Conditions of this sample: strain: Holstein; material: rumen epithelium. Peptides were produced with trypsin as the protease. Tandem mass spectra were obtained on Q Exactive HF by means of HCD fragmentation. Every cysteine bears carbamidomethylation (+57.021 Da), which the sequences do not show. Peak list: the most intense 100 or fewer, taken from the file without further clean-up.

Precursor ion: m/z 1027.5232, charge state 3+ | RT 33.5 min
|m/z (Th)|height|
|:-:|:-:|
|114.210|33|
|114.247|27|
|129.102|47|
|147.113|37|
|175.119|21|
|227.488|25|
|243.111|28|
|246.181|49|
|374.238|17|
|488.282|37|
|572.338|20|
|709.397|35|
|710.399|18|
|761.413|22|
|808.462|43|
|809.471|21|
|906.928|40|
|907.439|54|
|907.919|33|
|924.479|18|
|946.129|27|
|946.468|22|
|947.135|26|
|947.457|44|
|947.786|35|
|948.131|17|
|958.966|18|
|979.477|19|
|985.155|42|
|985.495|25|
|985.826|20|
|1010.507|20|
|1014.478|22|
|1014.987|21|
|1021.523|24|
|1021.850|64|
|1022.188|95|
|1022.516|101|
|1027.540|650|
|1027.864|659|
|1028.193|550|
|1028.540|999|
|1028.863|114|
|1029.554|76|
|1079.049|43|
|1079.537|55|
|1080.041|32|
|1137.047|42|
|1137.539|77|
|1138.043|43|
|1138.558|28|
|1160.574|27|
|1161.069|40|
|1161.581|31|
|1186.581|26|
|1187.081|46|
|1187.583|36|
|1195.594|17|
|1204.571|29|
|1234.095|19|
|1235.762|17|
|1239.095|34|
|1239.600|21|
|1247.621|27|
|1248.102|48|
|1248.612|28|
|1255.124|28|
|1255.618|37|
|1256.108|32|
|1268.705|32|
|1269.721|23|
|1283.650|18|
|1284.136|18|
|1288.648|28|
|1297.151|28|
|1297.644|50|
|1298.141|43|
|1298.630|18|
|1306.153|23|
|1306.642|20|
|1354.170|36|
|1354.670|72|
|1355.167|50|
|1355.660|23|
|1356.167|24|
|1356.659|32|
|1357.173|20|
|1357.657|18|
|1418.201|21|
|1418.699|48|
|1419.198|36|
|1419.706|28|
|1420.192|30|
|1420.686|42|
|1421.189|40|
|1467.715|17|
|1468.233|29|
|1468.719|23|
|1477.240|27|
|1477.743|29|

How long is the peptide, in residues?
Residue count: 27.

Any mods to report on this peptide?
No modifications to list.

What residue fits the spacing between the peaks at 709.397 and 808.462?
The interval measures 99.065 and matches valine (V), residue mass 99.068.

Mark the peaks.
147.113 y1, 246.181 y2, 374.238 y3, 488.282 y4, 761.413 y7, 924.479 y8, 906.928 y15++, 1137.047 y19++, 1186.581 y20++, 1255.124 y21++, 572.338 b6, 709.397 b7, 808.462 b8, 1268.705 b12, 1079.049 b19++, 1160.574 b20++, 1247.621 b22++, 1297.151 b23++, 1354.170 b24++, 1418.201 b25++, 1467.715 b26++, 129.102 y1-H2O, 907.439 y8-NH3, 1239.095 b22-NH3++, 1288.648 b23-NH3++, 1021.523 p-H2O+++, 1021.850 p-NH3+++, 243.111 internal NQ, 710.399 b7 iso1, 809.471 b8 iso1, 1022.188 p-NH3+++ iso1, 1022.516 p-NH3+++ iso2, 1137.539 y19++ iso1, 1138.043 y19++ iso2, 1161.069 b20++ iso1, 1187.081 y20++ iso1, 1187.583 y20++ iso2, 1239.600 b22-NH3++ iso1, 1255.618 y21++ iso1, 1297.644 b23++ iso1, 1298.141 b23++ iso2, 1354.670 b24++ iso1, 1355.167 b24++ iso2, 1355.660 b24++ iso3, 1418.699 b25++ iso1, 1419.198 b25++ iso2, 1419.706 b25++ iso3

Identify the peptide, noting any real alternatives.
- KLGATTHVFVVDCSNREEIYSSVNQVK 99%

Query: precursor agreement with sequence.
Calculation gives m/z 1027.5205, hence an error of +2.6 ppm.

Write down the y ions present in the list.
y1, y2, y3, y4, y7, y8, y15, y19, y20 and y21.